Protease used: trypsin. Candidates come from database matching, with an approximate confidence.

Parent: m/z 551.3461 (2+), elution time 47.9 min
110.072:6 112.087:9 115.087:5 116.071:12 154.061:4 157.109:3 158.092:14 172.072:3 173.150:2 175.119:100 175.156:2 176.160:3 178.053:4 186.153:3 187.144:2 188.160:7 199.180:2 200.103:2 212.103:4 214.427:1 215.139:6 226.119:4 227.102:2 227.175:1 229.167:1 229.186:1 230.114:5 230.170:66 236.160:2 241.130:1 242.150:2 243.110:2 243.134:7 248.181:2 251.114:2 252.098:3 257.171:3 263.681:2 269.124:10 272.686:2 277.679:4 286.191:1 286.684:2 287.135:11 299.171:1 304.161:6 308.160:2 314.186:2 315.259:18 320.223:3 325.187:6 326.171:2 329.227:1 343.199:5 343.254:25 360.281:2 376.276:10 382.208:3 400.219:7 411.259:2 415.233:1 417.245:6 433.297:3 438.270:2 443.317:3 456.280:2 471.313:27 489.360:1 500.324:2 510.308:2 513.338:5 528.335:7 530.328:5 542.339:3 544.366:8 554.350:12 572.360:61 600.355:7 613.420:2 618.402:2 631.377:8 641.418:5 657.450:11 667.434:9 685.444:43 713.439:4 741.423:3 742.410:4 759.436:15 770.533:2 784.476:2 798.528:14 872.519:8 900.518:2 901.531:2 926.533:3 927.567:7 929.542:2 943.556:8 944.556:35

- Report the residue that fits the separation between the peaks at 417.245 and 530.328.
  The separation is 113.083, consistent with leucine or isoleucine (L/I) at residue mass 113.084.

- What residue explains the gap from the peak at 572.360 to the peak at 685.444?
  A difference of 113.084 is observed; it matches leucine or isoleucine (L/I), residue mass 113.084.

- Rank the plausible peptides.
  (tmt)-LQTIIER - firm

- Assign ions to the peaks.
  175.119 y_1
304.161 y_2
417.245 y_3
530.328 y_4
631.377 y_5
759.436 y_6
343.254 b_1
471.313 b_2
572.360 b_3
685.444 b_4
798.528 b_5
927.567 b_6
157.109 y_1-H2O
158.092 y_1-NH3
287.135 y_2-NH3
400.219 y_3-NH3
741.423 y_6-H2O
742.410 y_6-NH3
554.350 b_3-H2O
667.434 b_4-H2O
315.259 a_1
443.317 a_2
544.366 a_3
657.450 a_4
770.533 a_5
542.339 prec-H2O 2+
187.144 internal TI-CO
199.180 internal II-CO
212.103 internal QT-H2O
215.139 internal TI
227.175 internal II
230.114 internal QT
243.134 internal IE
325.187 internal QTI-H2O
343.199 internal QTI
456.280 internal QTII
112.087 immonium R-NH3
230.170 tag ion

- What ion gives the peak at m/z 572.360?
  For m/z 572.360, the assignment is b_3: the first 3 residues (LQT), charge 1+.

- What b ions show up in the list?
  b1, b2, b3, b4, b5 and b6.